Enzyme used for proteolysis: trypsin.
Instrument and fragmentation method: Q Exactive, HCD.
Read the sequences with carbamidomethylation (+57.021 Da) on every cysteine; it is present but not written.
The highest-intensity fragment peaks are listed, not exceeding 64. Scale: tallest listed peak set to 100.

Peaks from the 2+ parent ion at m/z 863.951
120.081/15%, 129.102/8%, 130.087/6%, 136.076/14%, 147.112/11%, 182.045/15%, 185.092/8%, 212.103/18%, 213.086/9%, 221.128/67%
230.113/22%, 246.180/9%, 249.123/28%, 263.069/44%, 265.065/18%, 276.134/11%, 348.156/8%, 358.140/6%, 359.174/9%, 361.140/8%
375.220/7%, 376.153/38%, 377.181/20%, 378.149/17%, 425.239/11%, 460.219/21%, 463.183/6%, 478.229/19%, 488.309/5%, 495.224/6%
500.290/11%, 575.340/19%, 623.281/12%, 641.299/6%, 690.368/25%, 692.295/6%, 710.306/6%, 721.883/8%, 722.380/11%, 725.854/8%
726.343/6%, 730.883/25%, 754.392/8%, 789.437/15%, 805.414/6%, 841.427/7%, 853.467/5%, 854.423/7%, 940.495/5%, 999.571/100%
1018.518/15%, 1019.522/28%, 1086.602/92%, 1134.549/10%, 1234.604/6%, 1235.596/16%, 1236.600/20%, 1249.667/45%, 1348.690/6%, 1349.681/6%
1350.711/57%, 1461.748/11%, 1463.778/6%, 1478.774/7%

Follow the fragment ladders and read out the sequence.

Precursor m/z = 863.951, charge = 2+, neutral mass = 1725.887 Da.

Beginning at water plus a proton (19.018), read the y ions from the C-terminus:
y1 147.112: +128.094 = K
y2 246.180: +99.068 = V
y3 375.220: +129.040 = E
y4 488.309: +113.089 = L/I
y5 575.340: +87.031 = S
y6 690.368: +115.028 = D
y7 789.437: +99.069 = V
y9 999.571: +210.134 = tentatively L/I + P, order unknown
y10 1086.602: +87.031 = S
y11 1249.667: +163.065 = Y
y12 1350.711: +101.044 = T
y13 1478.774: +128.063 = Q
Subtract the last y ion from the whole peptide (MH+): 248.12 = tentatively F + T, order unknown

b series (read from the N-terminus; start 1.007, a proton):
b2 249.123: +248.116 = tentatively F + T, order unknown
b3 377.181: +128.058 = Q
b4 478.229: +101.048 = T
b5 641.299: +163.070 = Y

Combined: [248.116]QTYS[210.134]VDSLEVK. These steps give only the mass of each gap. Each L may be isoleucine.

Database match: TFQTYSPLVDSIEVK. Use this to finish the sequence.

- TF: calculated 248.116, observed 248.116
- PL: calculated 210.137, observed 210.134
The whole peptide comes to 1725.883 Da, against 1725.887 measured.

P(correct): 99%
Peak identities:
147.112  y(1) +K
246.180  y(2) +V
375.220  y(3) +E
488.309  y(4) +I
575.340  y(5) +S
690.368  y(6) +D
789.437  y(7) +V
999.571  y(9) +PL
500.290  y(9)^2
1086.602  y(10) +S
1249.667  y(11) +Y
1350.711  y(12) +T
1478.774  y(13) +Q
249.123  b(2) +TF
377.181  b(3) +Q
478.229  b(4) +T
641.299  b(5) +Y
129.102  y(1)-H2O
130.087  y(1)-NH3
1461.748  y(13)-NH3
730.883  y(13)-H2O^2
359.174  b(3)-H2O
460.219  b(4)-H2O
623.281  b(5)-H2O
710.306  b(6)-H2O
1019.522  b(9)-H2O
1134.549  b(10)-H2O
221.128  a(2)
185.092  internal SP
212.103  internal QT-H2O
230.113  internal QT
276.134  internal FQ
348.156  internal YSP
425.239  internal PLVD
120.081  immonium F
136.076  immonium Y